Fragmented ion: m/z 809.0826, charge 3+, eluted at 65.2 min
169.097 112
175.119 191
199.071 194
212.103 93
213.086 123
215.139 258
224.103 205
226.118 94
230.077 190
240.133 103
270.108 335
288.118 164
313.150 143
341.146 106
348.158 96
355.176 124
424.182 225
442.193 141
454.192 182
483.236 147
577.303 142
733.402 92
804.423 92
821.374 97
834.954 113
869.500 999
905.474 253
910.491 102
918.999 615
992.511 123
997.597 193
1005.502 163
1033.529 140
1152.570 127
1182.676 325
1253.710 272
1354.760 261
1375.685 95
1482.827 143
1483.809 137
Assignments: 175.119 [y1 +R] | 869.500 [y7] | 997.597 [y8 +K] | 1182.676 [y10 +GQ] | 1253.710 [y11 +A] | 1354.760 [y12 +T] | 1482.827 [y13 +Q] | 834.954 [y14²⁺ +W] | 918.999 [y16²⁺ +PA] | 288.118 [b3 +ESA] | 733.402 [y13-NH3²⁺] | 910.491 [y16-NH3²⁺] | 199.071 [b2-H2O] | 270.108 [b3-H2O] | 341.146 [b4-H2O] | 442.193 [b5-H2O] | 169.097 [internal PA] | 355.176 [internal PAW] | 483.236 [internal PAWQ]
Possible peptides:
1. ESAATEPAWQTAGQKPGLQIWR [0.90]
Molecular formula: C108H165N31O33; Matched intensity: 60%; Bonds covered: 10 of 21; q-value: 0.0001
Likely co-fragmented peptide: ELGGDLQTQVAMVEK (2+), giving 577.303 [y5] | 905.474 [y8] | 1033.529 [y9] | 1375.685 [y13]

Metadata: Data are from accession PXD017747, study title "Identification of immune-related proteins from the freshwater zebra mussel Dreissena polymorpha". Organism(s): Dreissena polymorpha. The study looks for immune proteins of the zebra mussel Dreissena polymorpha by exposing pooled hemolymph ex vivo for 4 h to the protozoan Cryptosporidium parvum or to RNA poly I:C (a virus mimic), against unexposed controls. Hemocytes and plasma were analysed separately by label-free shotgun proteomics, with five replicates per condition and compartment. Digestion of the proteins employed trypsin. For these measurements the instrument was Q Exactive HF.